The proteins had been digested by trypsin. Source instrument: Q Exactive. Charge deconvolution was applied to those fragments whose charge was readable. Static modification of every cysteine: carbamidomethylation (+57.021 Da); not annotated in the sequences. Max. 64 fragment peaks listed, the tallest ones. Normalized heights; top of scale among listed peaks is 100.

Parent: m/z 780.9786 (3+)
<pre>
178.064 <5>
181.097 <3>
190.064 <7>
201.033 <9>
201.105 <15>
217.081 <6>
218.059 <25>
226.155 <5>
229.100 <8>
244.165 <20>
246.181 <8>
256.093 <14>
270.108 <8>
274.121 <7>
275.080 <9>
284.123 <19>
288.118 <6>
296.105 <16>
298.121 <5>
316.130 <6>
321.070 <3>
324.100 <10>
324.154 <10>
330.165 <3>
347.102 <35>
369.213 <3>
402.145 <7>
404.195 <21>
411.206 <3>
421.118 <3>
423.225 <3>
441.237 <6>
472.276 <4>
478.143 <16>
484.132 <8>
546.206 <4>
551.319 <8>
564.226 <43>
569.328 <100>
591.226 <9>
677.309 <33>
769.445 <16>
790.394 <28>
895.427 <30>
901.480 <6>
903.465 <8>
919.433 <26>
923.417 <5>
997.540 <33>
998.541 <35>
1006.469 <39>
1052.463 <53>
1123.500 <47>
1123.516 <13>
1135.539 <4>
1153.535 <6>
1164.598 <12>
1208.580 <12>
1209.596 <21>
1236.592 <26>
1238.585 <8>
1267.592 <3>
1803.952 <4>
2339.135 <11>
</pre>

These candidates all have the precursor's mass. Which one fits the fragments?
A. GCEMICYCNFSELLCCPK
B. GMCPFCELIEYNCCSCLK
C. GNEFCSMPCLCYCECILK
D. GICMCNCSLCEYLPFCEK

Choose A, GCEMICYCNFSELLCCPK.

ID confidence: confident
Fragment ions: 244.165 (y2+ +PK), 404.195 (y3+ +C), 564.226 (y4+ +C), 677.309 (y5+ +L), 790.394 (y6+ +L), 919.433 (y7+ +E), 1006.469 (y8+ +S), 1153.535 (y9+ +F), 218.059 (b2+ +GC), 347.102 (b3+ +E), 478.143 (b4+ +M), 591.226 (b5+ +I), 226.155 (y2-H2O+), 190.064 (a2+), 330.165 (int SEL), 421.118 (int CEM), 484.132 (int CYC)